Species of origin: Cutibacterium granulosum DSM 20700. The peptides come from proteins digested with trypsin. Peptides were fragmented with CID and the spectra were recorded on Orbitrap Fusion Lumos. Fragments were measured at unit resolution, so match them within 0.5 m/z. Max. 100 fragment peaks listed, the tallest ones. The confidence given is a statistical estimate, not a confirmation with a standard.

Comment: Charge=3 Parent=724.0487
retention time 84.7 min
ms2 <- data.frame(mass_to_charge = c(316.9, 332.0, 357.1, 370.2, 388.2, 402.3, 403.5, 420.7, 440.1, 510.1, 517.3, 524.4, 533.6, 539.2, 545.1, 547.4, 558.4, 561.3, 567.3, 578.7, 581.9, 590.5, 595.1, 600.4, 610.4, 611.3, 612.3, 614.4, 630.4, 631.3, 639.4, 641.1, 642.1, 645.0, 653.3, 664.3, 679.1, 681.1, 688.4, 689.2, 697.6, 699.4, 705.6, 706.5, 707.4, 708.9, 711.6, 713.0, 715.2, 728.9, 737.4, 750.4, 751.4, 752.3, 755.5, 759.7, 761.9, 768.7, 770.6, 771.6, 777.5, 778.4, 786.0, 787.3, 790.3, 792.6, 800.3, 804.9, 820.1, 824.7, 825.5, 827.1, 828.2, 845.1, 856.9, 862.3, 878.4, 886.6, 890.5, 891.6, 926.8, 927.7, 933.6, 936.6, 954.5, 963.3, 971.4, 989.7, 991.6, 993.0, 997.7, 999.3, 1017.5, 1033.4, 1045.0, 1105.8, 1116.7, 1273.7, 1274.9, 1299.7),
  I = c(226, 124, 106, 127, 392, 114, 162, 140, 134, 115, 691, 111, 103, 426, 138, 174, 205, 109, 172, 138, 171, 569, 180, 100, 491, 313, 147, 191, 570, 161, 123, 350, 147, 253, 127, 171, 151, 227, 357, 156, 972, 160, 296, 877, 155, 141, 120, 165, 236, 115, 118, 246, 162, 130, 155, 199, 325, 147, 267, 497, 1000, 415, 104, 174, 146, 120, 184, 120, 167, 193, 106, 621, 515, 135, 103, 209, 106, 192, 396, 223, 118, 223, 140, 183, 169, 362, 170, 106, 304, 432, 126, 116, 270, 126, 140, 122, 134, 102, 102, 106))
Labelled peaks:
388.2,y4
517.3,y5 +E
630.4,y6 +I
777.5,y7 +F
890.5,y8 +L
991.6,y9 +T
759.7,y15++
653.3,b6
750.4,b7 +P
878.4,b9 +GA
590.5,b12++ +TSL
641.1,b13++ +T
697.6,b14++ +L
927.7,b18++
963.3,b19++ +A
688.4,b14-H2O++
631.3,y6 13C
778.4,y7 13C
891.6,y8 13C
Candidate sequences:
- SKGHQDPGATSLTLFIEAAAR - 0.99
Mods: none
Theoretical neutral mass: 2169.1178 Da
Measured neutral mass: 2169.124 Da
Residues the ladder does not order: S1-D6, G8-A9, T10-L12, A20-R21